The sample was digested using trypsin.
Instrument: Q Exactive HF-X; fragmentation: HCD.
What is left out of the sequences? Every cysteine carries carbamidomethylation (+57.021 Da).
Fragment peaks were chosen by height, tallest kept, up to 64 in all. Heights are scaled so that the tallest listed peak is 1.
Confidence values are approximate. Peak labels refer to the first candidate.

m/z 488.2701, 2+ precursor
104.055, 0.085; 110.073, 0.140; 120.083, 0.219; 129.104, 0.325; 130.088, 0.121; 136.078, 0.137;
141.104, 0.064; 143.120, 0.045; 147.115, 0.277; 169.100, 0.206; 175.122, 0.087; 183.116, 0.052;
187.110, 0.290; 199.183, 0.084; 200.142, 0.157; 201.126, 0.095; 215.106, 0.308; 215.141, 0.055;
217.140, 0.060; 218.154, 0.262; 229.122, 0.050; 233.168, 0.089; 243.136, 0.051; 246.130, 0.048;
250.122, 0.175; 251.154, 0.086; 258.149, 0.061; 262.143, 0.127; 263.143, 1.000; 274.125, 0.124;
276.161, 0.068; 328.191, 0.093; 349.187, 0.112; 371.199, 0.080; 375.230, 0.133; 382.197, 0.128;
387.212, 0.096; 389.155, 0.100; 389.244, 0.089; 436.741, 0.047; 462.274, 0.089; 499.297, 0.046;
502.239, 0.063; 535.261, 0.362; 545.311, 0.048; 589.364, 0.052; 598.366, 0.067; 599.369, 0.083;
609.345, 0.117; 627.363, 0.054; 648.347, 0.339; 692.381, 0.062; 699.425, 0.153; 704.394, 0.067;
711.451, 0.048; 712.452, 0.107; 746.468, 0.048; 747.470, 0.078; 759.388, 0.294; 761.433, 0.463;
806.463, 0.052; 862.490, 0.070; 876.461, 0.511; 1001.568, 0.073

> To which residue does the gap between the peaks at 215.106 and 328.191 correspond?
Peak-to-peak difference 113.085; matches leucine or isoleucine (L/I), residue mass 113.084.

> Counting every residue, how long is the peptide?
A total of 8 residues.

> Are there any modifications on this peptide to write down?
The answer is no.

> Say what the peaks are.
m/z 147.115: y1 +K
m/z 262.143: y2 +D
m/z 375.230: y3 +L
m/z 535.261: y4 +C
m/z 648.347: y5 +L
m/z 761.433: y6 +L
m/z 876.461: y7 +D
m/z 215.106: b2 +VD
m/z 328.191: b3 +L
m/z 129.104: y1-H2O
m/z 130.088: y1-NH3
m/z 187.110: a2
m/z 387.212: internal LLC
m/z 389.155: internal CLD
m/z 502.239: internal DLLC

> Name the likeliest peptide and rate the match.
VDLLCLDK (0.95)

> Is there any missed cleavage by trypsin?
No.

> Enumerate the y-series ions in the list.
y1, y2, y3, y4, y5, y6 and y7.